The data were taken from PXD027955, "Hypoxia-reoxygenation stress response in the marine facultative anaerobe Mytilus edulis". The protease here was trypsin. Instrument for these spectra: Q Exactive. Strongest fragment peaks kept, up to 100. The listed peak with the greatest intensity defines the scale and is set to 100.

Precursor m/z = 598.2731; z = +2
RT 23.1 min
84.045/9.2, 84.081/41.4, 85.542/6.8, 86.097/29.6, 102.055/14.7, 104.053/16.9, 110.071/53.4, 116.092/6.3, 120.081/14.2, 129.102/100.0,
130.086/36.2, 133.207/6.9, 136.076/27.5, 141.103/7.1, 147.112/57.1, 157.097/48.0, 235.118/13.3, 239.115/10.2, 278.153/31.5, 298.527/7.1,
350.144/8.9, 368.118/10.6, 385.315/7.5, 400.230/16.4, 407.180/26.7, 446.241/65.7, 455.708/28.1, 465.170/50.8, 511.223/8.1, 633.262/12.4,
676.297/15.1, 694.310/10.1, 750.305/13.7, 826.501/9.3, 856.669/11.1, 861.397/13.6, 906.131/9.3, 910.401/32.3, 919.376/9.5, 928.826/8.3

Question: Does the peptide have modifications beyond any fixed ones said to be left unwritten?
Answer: No modification to report.

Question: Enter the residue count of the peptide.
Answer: Residues: 11.

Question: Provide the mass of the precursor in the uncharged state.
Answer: Using (m/z − 1.00728) × 2, the mass is 1194.532 Da.

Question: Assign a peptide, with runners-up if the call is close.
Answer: GVEPHDDPAMK
Confidence: high, 99%

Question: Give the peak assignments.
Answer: {"y1": 147.112, "y2": 278.153, "y4": 446.241, "y6": 676.297, "y7++": 407.180, "y8": 910.401, "y8++": 455.708, "b2": 157.097, "b7": 750.305, "y1-NH3": 130.086, "y9-H2O++": 511.223, "a2": 129.102, "internal-PH": 235.118, "internal-PHD": 350.144, "internal-HDD": 368.118, "internal-PHDD": 465.170, "internal-PHDDPA": 633.262, "Imm-E-H2O": 84.045, "Imm-K-NH3": 84.081, "Imm-E": 102.055, "Imm-M": 104.053, "Imm-H": 110.071}

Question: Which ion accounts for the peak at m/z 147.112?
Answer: mz=147.112; ion=y1; description=the last residue (K), charge 1+

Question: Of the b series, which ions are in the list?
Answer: b2 and b7.

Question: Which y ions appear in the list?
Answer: y1, y2, y4, y6, y7 and y8.